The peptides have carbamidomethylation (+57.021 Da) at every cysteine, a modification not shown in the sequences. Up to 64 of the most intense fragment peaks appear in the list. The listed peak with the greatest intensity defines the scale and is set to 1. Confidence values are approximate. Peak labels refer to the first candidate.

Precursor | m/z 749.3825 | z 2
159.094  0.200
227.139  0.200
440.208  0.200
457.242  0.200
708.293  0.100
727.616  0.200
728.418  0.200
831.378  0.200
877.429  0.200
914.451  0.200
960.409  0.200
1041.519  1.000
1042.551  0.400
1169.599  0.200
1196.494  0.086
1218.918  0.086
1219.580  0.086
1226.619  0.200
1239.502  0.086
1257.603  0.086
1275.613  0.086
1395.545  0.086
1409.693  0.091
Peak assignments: 831.378 [y7+], 1041.519 [y9+ +PL], 1169.599 [y10+ +Q], 1226.619 [y11+ +G], 457.242 [b5+], 440.208 [b5-NH3+]
Call: TGLGQPLYYDGVSK [very likely]
Elemental formula: C68H104N16O22; Error: -0.4 ppm; Bond coverage: 4 of 13; Measured neutral mass: 1496.750 Da; Residues whose order the peaks leave open: T1-L3, P6-L7, Y8-K14

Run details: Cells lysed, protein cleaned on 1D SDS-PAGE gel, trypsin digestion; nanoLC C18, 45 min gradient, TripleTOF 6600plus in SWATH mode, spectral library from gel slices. Recorded for this sample: organism: Schwanniomyces etchellsii; strain: CECT 11406; material: yeast cells. Digestion was done with trypsin. Note that the instrument was TripleTOF 6600+.